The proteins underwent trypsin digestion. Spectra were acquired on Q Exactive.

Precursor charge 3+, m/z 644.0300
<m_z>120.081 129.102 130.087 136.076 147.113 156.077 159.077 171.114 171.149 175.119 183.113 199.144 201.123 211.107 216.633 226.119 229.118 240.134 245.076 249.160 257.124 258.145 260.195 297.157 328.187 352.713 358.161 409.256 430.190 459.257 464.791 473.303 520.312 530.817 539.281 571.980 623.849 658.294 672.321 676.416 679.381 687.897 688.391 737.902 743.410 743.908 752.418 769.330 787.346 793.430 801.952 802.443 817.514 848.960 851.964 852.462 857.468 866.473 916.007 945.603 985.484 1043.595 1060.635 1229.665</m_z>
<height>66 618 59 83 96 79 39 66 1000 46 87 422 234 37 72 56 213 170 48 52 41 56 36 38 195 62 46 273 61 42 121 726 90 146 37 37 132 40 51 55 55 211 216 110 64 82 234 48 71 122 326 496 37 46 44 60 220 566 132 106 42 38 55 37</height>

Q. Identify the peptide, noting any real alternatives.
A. VVEVEKADDIRRPYIK
How sure: 0.99

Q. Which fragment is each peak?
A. 129.102 is y1-H2O, 130.087 is y1-NH3, 136.076 is imm Y, 147.113 is y1, 171.149 is a2, 199.144 is b2, 201.123 is internal VE-CO, 211.107 is internal VE-H2O, 229.118 is internal VE, 240.134 is internal EK-H2O, 258.145 is internal EK, 260.195 is y2, 328.187 is b3, 358.161 is internal EVE, 430.190 is internal KADD, 464.791 is y7-NH3^2, 473.303 is y7^2, 520.312 is y4, 530.817 is y8^2, 623.849 is y10^2, 676.416 is y5, 679.381 is y11-NH3^2, 687.897 is y11^2, 743.410 is y12-H2O^2, 743.908 is y12-NH3^2, 752.418 is y12^2, 801.952 is y13^2, 857.468 is y14-H2O^2, 866.473 is y14^2, 916.007 is y15^2, 945.603 is y7, 985.484 is b9, 1043.595 is y8-NH3, 1060.635 is y8, 1229.665 is y10-NH3

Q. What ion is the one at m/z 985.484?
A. The signal at m/z 985.484 is annotated b9: the first 9 residues (VVEVEKADD), charge 1+.

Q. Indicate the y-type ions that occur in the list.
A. y1, y2, y4, y5, y7, y8, y10, y11, y12, y13, y14 and y15.

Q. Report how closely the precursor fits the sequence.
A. The m/z calculates to 644.0301, so the error is -0.1 ppm.

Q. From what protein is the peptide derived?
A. 60S ribosomal protein L20 (AA0117_g11984, A0A4Q4N0L4, Alternaria alternata), residues 136 to 151; it is shared, with other genes numbering 1.